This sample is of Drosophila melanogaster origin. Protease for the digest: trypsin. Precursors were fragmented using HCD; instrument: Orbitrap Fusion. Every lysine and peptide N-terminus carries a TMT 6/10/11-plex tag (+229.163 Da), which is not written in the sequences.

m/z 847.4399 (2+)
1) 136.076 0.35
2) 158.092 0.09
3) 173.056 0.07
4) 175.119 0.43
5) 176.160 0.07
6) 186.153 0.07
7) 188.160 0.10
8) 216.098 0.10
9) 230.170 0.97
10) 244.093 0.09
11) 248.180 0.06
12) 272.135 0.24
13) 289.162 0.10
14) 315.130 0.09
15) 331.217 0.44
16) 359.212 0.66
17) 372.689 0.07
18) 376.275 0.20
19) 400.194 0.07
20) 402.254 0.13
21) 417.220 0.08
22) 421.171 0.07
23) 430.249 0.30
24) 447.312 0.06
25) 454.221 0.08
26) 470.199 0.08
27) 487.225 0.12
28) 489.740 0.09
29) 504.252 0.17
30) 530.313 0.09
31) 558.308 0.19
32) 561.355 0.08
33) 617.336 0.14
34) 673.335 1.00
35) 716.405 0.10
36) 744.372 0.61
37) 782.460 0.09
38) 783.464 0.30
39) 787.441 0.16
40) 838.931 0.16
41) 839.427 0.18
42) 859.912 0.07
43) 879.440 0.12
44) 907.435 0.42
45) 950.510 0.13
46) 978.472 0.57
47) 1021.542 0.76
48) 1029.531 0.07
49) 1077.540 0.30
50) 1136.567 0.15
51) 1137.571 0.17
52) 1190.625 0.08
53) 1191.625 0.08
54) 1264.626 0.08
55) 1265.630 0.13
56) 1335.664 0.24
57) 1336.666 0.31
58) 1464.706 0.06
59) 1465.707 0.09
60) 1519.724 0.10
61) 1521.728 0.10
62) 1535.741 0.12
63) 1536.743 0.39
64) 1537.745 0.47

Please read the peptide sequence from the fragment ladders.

From precursor m/z 847.4399 and charge 2+, the neutral mass comes to 1692.865 Da.

y series (read from the C-terminus; start 19.018, water plus a proton):
y1 175.119: +156.101 = R
y2 289.162: +114.043 = N
y3 417.220: +128.058 = Q
y4 504.252: +87.032 = S
y5 617.336: +113.084 = L/I
y6 716.405: +99.069 = V
y7 787.441: +71.036 = A
y8 950.510: +163.069 = Y
y9 1021.542: +71.032 = A
y10 1136.567: +115.025 = D
y11 1264.626: +128.059 = Q
y12 1335.664: +71.038 = A
What remains between the final y ion and the whole peptide (MH+)? 358.21 = E with the terminal +229.16

b series, N-terminal residue first, counted from a proton (1.007):
b1 359.212: +358.205 = E with the terminal +229.16
b2 430.249: +71.037 = A
b3 558.308: +128.059 = Q
b4 673.335: +115.027 = D
b5 744.372: +71.037 = A
b6 907.435: +163.063 = Y
b7 978.472: +71.037 = A
b8 1077.540: +99.068 = V
b9 1190.625: +113.085 = L/I

The peptide comes out as EAQDAYAVLSQNR, calculated mass 1692.863 Da. Caveat: nothing in these steps tells L from I.

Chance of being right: 99%
Interpreted peaks: 136.076 Y immonium, 158.092 y_1-NH3, 175.119 y_1, 216.098 int SQ, 230.170 intact tag, 244.093 int QD, 272.135 y_2-NH3, 289.162 y_2, 315.130 int AQD, 331.217 a_1, 359.212 b_1, 400.194 y_3-NH3, 402.254 a_2, 417.220 y_3, 421.171 int DAYA, 430.249 b_2, 487.225 y_4-NH3, 504.252 y_4, 530.313 a_3, 558.308 b_3, 617.336 y_5, 673.335 b_4, 716.405 y_6, 744.372 b_5, 787.441 y_7, 838.931 precursor-NH3 2+, 839.427 precursor-NH3 2+ 13C, 879.440 a_6, 907.435 b_6, 950.510 y_8, 978.472 b_7, 1021.542 y_9, 1077.540 b_8, 1136.567 y_10, 1137.571 y_10 13C, 1190.625 b_9, 1191.625 b_9 13C, 1264.626 y_11, 1335.664 y_12, 1336.666 y_12 13C